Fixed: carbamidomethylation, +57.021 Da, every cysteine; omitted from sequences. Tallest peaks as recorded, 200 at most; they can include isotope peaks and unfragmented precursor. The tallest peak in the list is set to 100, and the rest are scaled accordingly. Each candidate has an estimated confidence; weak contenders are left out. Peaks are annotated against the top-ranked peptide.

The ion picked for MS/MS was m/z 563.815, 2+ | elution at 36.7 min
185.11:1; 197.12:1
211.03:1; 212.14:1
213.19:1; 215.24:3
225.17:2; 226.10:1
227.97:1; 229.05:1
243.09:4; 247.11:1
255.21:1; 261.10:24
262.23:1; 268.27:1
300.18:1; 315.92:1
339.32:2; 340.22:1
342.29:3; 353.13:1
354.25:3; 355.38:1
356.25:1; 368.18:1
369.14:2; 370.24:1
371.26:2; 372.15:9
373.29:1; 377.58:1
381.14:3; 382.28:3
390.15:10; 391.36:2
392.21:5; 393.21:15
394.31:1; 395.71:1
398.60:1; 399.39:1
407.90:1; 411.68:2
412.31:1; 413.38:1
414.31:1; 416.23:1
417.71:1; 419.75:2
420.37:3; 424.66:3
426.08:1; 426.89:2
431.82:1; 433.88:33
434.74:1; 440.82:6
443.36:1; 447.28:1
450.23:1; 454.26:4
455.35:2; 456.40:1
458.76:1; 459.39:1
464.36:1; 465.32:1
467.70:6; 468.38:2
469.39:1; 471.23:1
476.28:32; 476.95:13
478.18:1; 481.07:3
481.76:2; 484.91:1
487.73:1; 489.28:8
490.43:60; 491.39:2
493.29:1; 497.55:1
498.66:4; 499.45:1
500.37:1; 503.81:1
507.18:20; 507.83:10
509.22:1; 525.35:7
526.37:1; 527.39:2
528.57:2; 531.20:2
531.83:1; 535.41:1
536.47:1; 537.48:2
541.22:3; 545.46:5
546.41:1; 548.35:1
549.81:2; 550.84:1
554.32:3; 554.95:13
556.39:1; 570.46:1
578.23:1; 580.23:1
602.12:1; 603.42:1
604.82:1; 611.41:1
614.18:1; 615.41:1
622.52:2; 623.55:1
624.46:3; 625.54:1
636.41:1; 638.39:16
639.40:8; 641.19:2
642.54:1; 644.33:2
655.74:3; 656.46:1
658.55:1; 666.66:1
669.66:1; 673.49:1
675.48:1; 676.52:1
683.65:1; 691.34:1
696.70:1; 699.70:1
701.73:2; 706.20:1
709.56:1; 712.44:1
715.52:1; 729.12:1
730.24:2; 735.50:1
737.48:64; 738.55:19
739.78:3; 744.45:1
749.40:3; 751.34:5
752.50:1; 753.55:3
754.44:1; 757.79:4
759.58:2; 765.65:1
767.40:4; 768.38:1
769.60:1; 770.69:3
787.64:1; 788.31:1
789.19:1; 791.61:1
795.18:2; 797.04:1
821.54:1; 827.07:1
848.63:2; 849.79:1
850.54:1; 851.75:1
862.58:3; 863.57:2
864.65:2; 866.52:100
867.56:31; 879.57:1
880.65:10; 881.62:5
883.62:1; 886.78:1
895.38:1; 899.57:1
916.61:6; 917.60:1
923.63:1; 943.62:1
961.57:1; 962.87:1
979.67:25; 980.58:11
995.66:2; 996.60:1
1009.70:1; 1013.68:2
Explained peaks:
261.10 y2
390.15 y3
489.28 y4
916.61 y8
454.26 b4
525.35 b5
638.39 b6
737.48 b7
866.52 b8
433.88 b8^2
979.67 b9
490.43 b9^2
243.09 y2-18
372.15 y3-18
507.18 y9^2 or b5-18
554.95 precursor-18^2
373.29 y3-18 M+1
526.37 b5 M+1
639.40 b6 M+1
738.55 b7 M+1
867.56 b8 M+1
917.60 y8 M+1
980.58 b9 M+1
ID: LPKDALVEIE, 99%
Molecular formula: C51H87N11O17 | Calculated mass: 1125.6281 Da | Bonds covered: 7 of 9 | From protein: 2-iminobutanoate/2-iminopropanoate deaminase (ridA, P37552) | Location: 110-119 | Protein's organism: Bacillus subtilis | Cleavage: one end was not made by the enzyme

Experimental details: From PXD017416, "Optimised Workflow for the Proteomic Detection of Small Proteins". Source organism: Bacillus subtilis subsp. subtilis str. 168. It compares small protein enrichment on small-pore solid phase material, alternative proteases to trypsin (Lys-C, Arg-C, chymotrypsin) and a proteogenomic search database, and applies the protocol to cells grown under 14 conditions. The sample: strain: 168 trp+; material: cells (intracellular proteins); extract: Arg-C digest; method: LTQ Orbitrap Elite, CID. Cleaved with trypsin. Fragmentation technique: CID. Fragment tolerance: 0.5 m/z.